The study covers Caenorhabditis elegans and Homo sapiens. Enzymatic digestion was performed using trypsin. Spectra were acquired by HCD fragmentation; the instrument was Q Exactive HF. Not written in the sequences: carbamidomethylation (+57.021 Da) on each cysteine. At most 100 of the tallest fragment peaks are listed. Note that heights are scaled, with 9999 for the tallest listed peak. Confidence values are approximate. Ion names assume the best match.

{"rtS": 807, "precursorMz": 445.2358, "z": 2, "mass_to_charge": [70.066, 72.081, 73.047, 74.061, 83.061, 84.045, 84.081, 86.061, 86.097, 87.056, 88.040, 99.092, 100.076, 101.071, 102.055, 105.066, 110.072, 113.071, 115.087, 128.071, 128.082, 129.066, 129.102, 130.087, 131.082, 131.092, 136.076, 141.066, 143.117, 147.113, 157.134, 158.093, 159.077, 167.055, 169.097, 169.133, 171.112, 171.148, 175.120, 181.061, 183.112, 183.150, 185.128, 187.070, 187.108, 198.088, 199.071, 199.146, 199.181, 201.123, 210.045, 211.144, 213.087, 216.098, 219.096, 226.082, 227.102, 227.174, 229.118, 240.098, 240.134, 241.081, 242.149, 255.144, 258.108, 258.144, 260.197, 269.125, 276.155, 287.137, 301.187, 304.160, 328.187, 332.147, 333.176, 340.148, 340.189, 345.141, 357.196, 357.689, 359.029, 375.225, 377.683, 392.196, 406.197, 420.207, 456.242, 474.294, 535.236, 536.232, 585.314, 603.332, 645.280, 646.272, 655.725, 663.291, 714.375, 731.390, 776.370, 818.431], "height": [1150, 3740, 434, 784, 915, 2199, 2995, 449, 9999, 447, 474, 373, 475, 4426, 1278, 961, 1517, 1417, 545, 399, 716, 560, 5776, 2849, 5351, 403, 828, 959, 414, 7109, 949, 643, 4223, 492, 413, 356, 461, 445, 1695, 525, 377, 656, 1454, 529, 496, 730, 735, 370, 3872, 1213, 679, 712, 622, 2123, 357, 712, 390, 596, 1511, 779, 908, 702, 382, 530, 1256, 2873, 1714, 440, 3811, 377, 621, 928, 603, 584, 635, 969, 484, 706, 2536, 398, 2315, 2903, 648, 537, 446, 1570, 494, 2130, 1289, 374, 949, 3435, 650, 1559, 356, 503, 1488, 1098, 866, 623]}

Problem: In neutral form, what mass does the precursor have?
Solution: Evaluating 2 × (m/z − 1.00728) gives 888.457 Da.

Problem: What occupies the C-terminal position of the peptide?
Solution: It is lysine (K).

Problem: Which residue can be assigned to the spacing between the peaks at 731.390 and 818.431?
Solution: The residue mass of serine (S) is 87.032, which matches the gap of 87.041.

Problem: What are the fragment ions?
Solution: 147.113 [y1] | 129.102 [y1-H2O] | 131.082 [a2] | 101.071 [imm(Q)] | 159.077 [b2] | 276.155 [y2] | 72.081 [imm(V)] | 603.332 [y5] | 84.081 [imm(K-NH3)] | 375.225 [y3] | 258.144 [y2-H2O] | 130.087 [y1-NH3] | 357.196 [y6-H2O^2] | 84.045 [imm(E-H2O)] | 474.294 [y4] | 714.375 [y6-NH3] | 102.055 [imm(E)] | 731.390 [y6] | 141.066 [b2-H2O] | 585.314 [y5-H2O] | 345.141 [internal-SQE] | 818.431 [y7] | 328.187 [internal-EVV] | 269.125 [b3-H2O] | 357.689 [y6-NH3^2] | 287.137 [b3]

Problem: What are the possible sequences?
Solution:
1. ASQEVVEK: 99%